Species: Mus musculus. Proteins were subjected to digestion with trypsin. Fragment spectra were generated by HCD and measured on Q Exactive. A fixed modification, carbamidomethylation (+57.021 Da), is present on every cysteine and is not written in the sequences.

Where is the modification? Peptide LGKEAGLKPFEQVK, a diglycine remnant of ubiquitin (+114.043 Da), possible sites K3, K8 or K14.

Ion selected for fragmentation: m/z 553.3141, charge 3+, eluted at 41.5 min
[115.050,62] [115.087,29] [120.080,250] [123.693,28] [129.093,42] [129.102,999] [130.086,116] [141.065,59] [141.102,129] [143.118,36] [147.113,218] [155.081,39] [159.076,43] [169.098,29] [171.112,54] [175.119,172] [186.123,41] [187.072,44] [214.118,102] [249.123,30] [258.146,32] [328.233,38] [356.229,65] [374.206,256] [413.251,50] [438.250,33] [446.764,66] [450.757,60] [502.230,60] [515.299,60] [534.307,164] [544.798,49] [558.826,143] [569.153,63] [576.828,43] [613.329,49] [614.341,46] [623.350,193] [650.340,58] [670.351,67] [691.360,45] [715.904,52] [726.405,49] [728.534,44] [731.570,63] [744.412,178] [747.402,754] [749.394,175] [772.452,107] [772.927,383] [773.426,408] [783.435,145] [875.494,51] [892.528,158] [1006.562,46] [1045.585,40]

Modification site K3, peptide LGK[+114.0429]EAGLKPFEQVK. The modification must be on K3, not on K8, to fit y10^2 at 558.826, y11^2 at 623.350 and b7 at 783.435. It is K3, and not K14, that fits y1 at 147.113, y6^2 at 374.206 and y6 at 747.402.

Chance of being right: 99%
Marked peaks:
120.080,immonium F
129.102,y1-H2O
130.086,y1-NH3
143.118,a2
147.113,y1
171.112,b2
356.229,y3-H2O
374.206,y6^2
413.251,b3
438.250,y7^2
502.230,int. PFEQ
558.826,y10^2
613.329,b5
614.341,y11-H2O^2
623.350,y11^2
650.340,y5
670.351,b6
744.412,y12^2
747.402,y6
772.927,y13^2
773.426,y13^2 iso1
783.435,b7
875.494,y7
1045.585,y9